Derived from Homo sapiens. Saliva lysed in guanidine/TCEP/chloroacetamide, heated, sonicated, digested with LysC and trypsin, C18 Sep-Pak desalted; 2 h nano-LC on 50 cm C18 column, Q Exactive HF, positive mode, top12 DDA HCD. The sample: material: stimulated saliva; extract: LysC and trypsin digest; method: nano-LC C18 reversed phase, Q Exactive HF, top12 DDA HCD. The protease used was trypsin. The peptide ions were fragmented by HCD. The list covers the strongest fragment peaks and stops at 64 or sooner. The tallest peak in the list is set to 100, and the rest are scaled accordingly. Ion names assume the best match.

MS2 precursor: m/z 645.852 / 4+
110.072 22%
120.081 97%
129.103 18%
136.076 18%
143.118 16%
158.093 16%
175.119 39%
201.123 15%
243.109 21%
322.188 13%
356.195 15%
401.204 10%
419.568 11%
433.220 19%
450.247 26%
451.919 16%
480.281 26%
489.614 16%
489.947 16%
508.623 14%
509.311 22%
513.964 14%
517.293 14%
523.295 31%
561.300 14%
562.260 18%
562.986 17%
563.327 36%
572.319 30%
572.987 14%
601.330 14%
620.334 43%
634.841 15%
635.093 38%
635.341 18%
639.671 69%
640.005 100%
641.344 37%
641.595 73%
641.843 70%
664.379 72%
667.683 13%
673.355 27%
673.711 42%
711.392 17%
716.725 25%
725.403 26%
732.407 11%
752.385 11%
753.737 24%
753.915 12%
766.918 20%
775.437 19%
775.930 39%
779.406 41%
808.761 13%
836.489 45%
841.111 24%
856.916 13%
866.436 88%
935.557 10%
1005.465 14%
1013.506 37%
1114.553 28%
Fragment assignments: 175.119 y1 +R, 322.188 y2 +F, 450.247 y3 +Q, 563.327 y4 +L, 664.379 y5 +T, 779.406 y6 +D, 866.436 y7 +S, 1013.506 y8 +F, 1114.553 y9 +T, 673.711 y17(3+), 716.725 y18(3+) +E, 808.761 y20(3+) +FE, 433.220 b3 +RFE, 562.260 b4 +E, 419.568 b10(3+), 451.919 b11(3+) +P, 489.614 b12(3+) +L, 523.295 b13(3+) +T, 572.319 b14(3+) +F, 601.330 b15(3+) +S, 639.671 b16(3+) +D, 673.355 b17(3+) +T, 753.737 b19(3+) +LQ, 158.093 y1-17, 620.334 b10-17(2+), 725.403 b12-17(2+), 775.437 b13-18(2+), 775.930 b13-17(2+), 641.344 precursor-18(4+), 641.595 precursor-17(4+), 120.081 imm(F), 489.947 b12(3+) isotope, 640.005 b16(3+) isotope, 641.843 precursor-17(4+) isotope
Candidate sequences:
#1 RFEEATRRPLPLTFSDTLQFR: very high, 99%
Mods: none
Explained intensity: 71%
Species: Homo sapiens
Observed mass: 2579.379 Da
Order taken from the database: F2-E3, A5-L10